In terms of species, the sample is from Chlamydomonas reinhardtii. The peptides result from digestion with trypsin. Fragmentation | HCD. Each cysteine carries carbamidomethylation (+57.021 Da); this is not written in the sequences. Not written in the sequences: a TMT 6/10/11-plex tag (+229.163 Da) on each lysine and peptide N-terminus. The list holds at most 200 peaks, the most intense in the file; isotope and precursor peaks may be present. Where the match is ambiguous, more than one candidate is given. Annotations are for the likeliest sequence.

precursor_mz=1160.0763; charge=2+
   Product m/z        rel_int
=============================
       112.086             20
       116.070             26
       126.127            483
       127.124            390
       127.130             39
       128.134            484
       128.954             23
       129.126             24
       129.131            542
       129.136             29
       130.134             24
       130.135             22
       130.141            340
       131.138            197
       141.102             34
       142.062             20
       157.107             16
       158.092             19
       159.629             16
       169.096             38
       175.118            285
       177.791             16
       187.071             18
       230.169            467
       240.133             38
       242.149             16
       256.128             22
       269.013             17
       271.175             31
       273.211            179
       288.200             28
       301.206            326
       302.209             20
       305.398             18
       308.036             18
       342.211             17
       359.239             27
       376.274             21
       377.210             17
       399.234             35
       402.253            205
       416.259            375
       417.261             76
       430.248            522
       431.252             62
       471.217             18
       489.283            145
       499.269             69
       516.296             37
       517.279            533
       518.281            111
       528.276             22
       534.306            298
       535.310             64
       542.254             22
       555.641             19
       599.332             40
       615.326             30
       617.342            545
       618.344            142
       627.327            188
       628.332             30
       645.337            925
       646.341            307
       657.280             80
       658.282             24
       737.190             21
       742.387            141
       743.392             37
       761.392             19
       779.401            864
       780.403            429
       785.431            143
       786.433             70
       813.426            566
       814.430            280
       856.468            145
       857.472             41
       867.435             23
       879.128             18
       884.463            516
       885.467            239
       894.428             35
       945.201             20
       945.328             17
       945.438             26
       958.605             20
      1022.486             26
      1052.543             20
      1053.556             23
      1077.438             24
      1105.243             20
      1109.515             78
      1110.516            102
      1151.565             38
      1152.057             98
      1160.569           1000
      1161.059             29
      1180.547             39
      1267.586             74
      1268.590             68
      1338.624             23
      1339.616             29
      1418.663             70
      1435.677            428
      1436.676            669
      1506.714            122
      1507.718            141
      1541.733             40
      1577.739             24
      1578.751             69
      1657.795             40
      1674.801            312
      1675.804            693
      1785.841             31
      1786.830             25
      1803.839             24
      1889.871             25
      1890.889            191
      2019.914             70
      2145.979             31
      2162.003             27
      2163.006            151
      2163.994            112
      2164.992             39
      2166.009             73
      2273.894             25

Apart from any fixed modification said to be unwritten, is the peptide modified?
No.

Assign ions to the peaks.
175.118 = y1 +R, 288.200 = y2 +I, 359.239 = y3 +A, 416.259 = y4 +G, 779.401 = y7 +SFE, 894.428 = y8 +D, 1022.486 = y10 +GA, 1109.515 = y11 +S, 1180.547 = y12 +A, 1267.586 = y13 +S, 1338.624 = y14 +A, 1435.677 = y15 +P, 1506.714 = y16 +A, 1577.739 = y17 +A, 1674.801 = y18 +P, 301.206 = b1 +A, 430.248 = b2 +E, 517.279 = b3 +S, 645.337 = b4 +Q, 742.387 = b5 +P, 813.426 = b6 +A, 884.463 = b7 +A, 1052.543 = b9 +PA, 157.107 = y1-H2O, 158.092 = y1-NH3, 271.175 = y2-NH3, 342.211 = y3-NH3, 399.234 = y4-NH3, 528.276 = y5-NH3, 761.392 = y7-H2O, 1785.841 = y19-NH3, 499.269 = b3-H2O, 627.327 = b4-H2O, 867.435 = b7-NH3, 273.211 = a1, 402.253 = a2, 489.283 = a3, 617.342 = a4, 785.431 = a6, 856.468 = a7, 1151.565 = parent-NH3 2+, 141.102 = int. PA-CO, 169.096 = int. PA, 187.071 = int. AD, 240.133 = int. PAA, 242.149 = int. GAI, 256.128 = int. PAS, 471.217 = int. PASASG, 112.086 = R-NH3 immonium, 230.169 = cleaved tag, 126.127 = reporter ion, 127.124 = reporter ion, 127.130 = reporter ion, 128.134 = reporter ion, 129.126 = reporter ion, 129.131 = reporter ion, 129.136 = reporter ion, 130.134 = reporter ion, 130.135 = reporter ion, 130.141 = reporter ion, 131.138 = reporter ion, 302.209 = b1 isotope, 417.261 = y4 isotope, 431.252 = b2 isotope, 518.281 = b3 isotope, 618.344 = a4 isotope, 628.332 = b4-H2O isotope, 646.341 = b4 isotope, 743.392 = b5 isotope, 780.403 = y7 isotope, 786.433 = a6 isotope, 814.430 = b6 isotope, 857.472 = a7 isotope, 885.467 = b7 isotope, 1110.516 = y11 isotope, 1152.057 = parent-NH3 2+ isotope, 1268.590 = y13 isotope, 1436.676 = y15 isotope, 1507.718 = y16 isotope, 1786.830 = y19-NH3 isotope

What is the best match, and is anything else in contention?
* AESQPAAPASASGADSFEGAIR (confidence 99%)

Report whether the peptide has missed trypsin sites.
Zero.